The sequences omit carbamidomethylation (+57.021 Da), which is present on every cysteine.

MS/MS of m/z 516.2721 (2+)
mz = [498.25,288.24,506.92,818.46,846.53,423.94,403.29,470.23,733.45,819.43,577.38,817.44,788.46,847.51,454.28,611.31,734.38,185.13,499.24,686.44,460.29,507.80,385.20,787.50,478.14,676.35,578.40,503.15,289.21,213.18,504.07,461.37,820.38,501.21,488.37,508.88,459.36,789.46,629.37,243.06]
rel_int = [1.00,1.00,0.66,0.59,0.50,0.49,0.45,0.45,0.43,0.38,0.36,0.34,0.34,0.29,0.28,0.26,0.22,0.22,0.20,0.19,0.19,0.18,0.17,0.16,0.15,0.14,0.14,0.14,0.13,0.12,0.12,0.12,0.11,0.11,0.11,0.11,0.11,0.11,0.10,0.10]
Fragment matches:
288.24	y2
385.20	b4-H2O or y3-H2O
403.29	y3
498.25	b5-H2O
499.24	b5-H2O isotope
506.92	prec-H2O++
611.31	b6-H2O
629.37	b6 or y5
686.44	y6
Assignment: ESEGILDLR
Certainty: good
Modified residues: none
Calculated monoisotopic mass: 1030.5295 Da
Error: +0.2 ppm
Cleavages seen: 3 of 8
Protein: Rhodanese domain-containing protein (KP509_37G006300, A0A8T2Q5T1)
Location: 472-480
Precursor neutral mass: 1030.530 Da
Residues whose order the peaks leave open: E1-E3, G4-L6, L8-R9

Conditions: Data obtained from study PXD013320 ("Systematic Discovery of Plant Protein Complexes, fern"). Sample from Ceratopteris richardii. Conditions of this sample: run type: fraction series; material: frond extract; extract: native extract, size exclusion chromatography. The proteins were cleaved with trypsin. Spectrometer: Orbitrap Fusion. Expect fragment mass errors of up to 0.5 m/z.